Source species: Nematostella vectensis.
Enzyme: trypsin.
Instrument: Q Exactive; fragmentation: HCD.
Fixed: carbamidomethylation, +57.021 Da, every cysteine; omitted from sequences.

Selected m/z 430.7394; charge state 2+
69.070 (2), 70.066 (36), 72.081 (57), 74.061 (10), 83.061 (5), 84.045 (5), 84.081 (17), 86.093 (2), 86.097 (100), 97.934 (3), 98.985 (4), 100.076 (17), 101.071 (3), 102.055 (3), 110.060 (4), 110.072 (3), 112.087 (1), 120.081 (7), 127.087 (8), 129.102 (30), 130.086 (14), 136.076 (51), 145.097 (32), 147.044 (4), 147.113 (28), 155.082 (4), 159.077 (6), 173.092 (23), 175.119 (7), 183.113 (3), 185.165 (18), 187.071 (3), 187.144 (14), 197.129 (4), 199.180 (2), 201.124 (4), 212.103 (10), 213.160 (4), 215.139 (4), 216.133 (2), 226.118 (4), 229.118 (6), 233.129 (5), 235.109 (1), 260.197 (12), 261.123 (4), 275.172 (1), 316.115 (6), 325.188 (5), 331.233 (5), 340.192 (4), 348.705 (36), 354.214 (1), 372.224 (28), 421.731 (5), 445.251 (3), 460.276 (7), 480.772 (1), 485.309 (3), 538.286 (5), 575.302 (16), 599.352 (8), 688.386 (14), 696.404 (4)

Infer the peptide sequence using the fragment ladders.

The precursor ion (m/z 430.7394, charge 2+) has a neutral mass of 859.464 Da.

y-ion ladder, read starting at the C-terminus, from H2O plus a proton (19.018):
y1 147.113: +128.095 = K
y2 260.197: +113.084 = L/I
y3 331.233: +71.036 = A
y4 460.276: +129.043 = E
y5 575.302: +115.026 = D
y6 688.386: +113.084 = L/I
The whole peptide (MH+) lies 172.09 above the last y ion, matching a gap, perhaps A + T

That gives [172.09]LDEALK; these steps do not settle the rest. L = Leu or Ile.

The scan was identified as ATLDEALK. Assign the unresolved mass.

The gap of 172.09 is AT, calculated 172.085.
The peptide's calculated mass is 859.465 Da.

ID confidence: confident, 99%
Peak labels: {"86.097": "immonium L/I", "145.097": "a2", "129.102": "y1-H2O", "147.113": "y1", "173.092": "b2", "84.081": "immonium K-NH3", "575.302": "y5", "688.386": "y6", "130.086": "y1-NH3", "260.197": "y2", "74.061": "immonium T", "460.276": "y4", "316.115": "internal-DEA", "421.731": "precursor-H2O++", "331.233": "y3", "84.045": "immonium E-H2O", "155.082": "b2-H2O", "102.055": "immonium E"}